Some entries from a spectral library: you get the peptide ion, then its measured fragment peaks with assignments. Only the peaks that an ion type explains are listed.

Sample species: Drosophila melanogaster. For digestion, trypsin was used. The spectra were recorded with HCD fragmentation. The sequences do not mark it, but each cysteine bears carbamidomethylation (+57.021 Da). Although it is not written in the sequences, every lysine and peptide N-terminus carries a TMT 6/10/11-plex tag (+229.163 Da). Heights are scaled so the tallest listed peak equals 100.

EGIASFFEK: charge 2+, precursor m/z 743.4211
productMz: 120.081, relInt: 31, ion: F immonium
productMz: 230.170, relInt: 100, ion: intact tag
productMz: 331.218, relInt: 19, ion: a1
productMz: 359.214, relInt: 29, ion: b1
productMz: 376.277, relInt: 37, ion: y1
productMz: 416.236, relInt: 36, ion: b2
productMz: 501.325, relInt: 33, ion: a3
productMz: 505.320, relInt: 16, ion: y2
productMz: 529.319, relInt: 32, ion: b3
productMz: 600.357, relInt: 30, ion: b4
productMz: 652.389, relInt: 18, ion: y3
productMz: 669.381, relInt: 7, ion: b5-H2O
productMz: 687.390, relInt: 28, ion: b5
productMz: 799.459, relInt: 12, ion: y4
productMz: 806.464, relInt: 13, ion: a6
productMz: 816.448, relInt: 7, ion: b6-H2O
productMz: 834.459, relInt: 14, ion: b6
productMz: 886.490, relInt: 18, ion: y5
productMz: 953.529, relInt: 7, ion: a7
productMz: 957.527, relInt: 19, ion: y6
productMz: 981.527, relInt: 11, ion: b7
productMz: 1110.568, relInt: 10, ion: b8
productMz: 1127.636, relInt: 14, ion: y8
How sure: high, 99%

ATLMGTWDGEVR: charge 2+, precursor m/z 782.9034
productMz: 112.087, relInt: 16, ion: R-NH3 immonium
productMz: 158.092, relInt: 22, ion: y1-NH3
productMz: 159.076, relInt: 8, ion: int GT
productMz: 159.092, relInt: 48, ion: W immonium
productMz: 175.119, relInt: 77, ion: y1
productMz: 187.071, relInt: 13, ion: int GE
productMz: 187.144, relInt: 10, ion: int TL-CO
productMz: 215.139, relInt: 10, ion: int TL
productMz: 230.170, relInt: 100, ion: intact tag
productMz: 257.161, relInt: 23, ion: y2-NH3
productMz: 273.212, relInt: 28, ion: a1
productMz: 274.187, relInt: 66, ion: y2
productMz: 301.207, relInt: 53, ion: b1
productMz: 302.098, relInt: 8, ion: int DGE
productMz: 374.260, relInt: 14, ion: a2
productMz: 384.244, relInt: 13, ion: b2-H2O
productMz: 402.255, relInt: 40, ion: b2
productMz: 443.224, relInt: 10, ion: y4-NH3
productMz: 460.251, relInt: 68, ion: y4
productMz: 487.343, relInt: 8, ion: a3
productMz: 515.339, relInt: 28, ion: b3
productMz: 646.380, relInt: 15, ion: b4
productMz: 703.401, relInt: 9, ion: b5
How sure: high, 99%

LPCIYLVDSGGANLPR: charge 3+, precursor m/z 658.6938
productMz: 136.076, relInt: 100, ion: Y immonium
productMz: 175.119, relInt: 8, ion: y1
productMz: 230.171, relInt: 19, ion: intact tag
productMz: 255.146, relInt: 16, ion: y2-NH3
productMz: 258.091, relInt: 7, ion: int PC
productMz: 272.172, relInt: 15, ion: y2
productMz: 315.260, relInt: 8, ion: a1
productMz: 343.255, relInt: 37, ion: b1
productMz: 371.175, relInt: 6, ion: int PCI
productMz: 385.256, relInt: 5, ion: y3
productMz: 572.344, relInt: 8, ion: a3
productMz: 600.339, relInt: 69, ion: b3
productMz: 627.358, relInt: 7, ion: y6
productMz: 684.380, relInt: 21, ion: y7
productMz: 685.428, relInt: 27, ion: a4
productMz: 713.423, relInt: 76, ion: b4
productMz: 771.412, relInt: 44, ion: y8
productMz: 848.492, relInt: 10, ion: a5
productMz: 869.413, relInt: 8, ion: y9-NH3
productMz: 876.487, relInt: 45, ion: b5
productMz: 886.439, relInt: 63, ion: y9
productMz: 985.508, relInt: 26, ion: y10
productMz: 989.572, relInt: 10, ion: b6
productMz: 1098.594, relInt: 5, ion: y11
How sure: high, 99%

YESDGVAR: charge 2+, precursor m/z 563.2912
productMz: 102.056, relInt: 12, ion: E immonium
productMz: 112.087, relInt: 11, ion: R-NH3 immonium
productMz: 136.076, relInt: 43, ion: Y immonium
productMz: 158.092, relInt: 41, ion: y1-NH3
productMz: 175.119, relInt: 100, ion: y1
productMz: 229.130, relInt: 33, ion: y2-NH3
productMz: 230.170, relInt: 86, ion: intact tag
productMz: 365.239, relInt: 14, ion: a1
productMz: 393.234, relInt: 10, ion: b1
productMz: 402.246, relInt: 56, ion: y4
productMz: 604.305, relInt: 10, ion: y6
productMz: 724.337, relInt: 29, ion: b4
productMz: 781.358, relInt: 27, ion: b5
How sure: high, 98%